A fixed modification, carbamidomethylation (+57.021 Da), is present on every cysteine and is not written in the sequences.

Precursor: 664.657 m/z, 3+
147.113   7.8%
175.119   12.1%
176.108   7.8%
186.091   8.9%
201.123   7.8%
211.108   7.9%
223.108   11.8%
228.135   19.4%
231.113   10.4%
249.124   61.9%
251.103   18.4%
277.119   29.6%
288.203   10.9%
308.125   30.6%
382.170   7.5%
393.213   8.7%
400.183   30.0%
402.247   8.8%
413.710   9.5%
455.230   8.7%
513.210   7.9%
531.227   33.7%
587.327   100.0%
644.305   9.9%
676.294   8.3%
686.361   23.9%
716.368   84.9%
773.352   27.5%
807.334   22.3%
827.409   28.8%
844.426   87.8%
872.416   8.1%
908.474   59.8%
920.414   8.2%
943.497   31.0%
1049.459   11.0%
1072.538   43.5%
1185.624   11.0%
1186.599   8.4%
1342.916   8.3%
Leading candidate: FEPSSQMIEVQEGQNLR
Certainty: almost certain
Close rivals: none found
Mods: none | Explained intensity: 67% | Bond coverage: 11 of 16 | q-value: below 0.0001 | Taxon: Mus musculus | Observed mass: 1990.949 Da | Order not shown by the fragments: F1-E2, P3-Q6, G13-Q14
Ion assignments:
mz,ion
175.119,y_1
228.135,int VQ
249.124,a_2
277.119,b_2
288.203,y_2
400.183,int PSSQ
402.247,y_3
413.710,y_7-H2O++
531.227,int PSSQM
587.327,y_5
644.305,int PSSQMI
676.294,b_6
716.368,y_6
807.334,b_7
844.426,y_7
920.414,b_8
943.497,y_8
1049.459,b_9
1072.538,y_9
1185.624,y_10

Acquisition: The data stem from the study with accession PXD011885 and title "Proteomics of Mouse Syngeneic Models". Sample source (organism): Mus musculus. Sample conditions: strain: F9; tumor type: teratocarcinoma; extract: membrane-enriched fraction. Digestion of the proteins employed trypsin. Peptides were fragmented with HCD and the spectra were recorded on Q Exactive.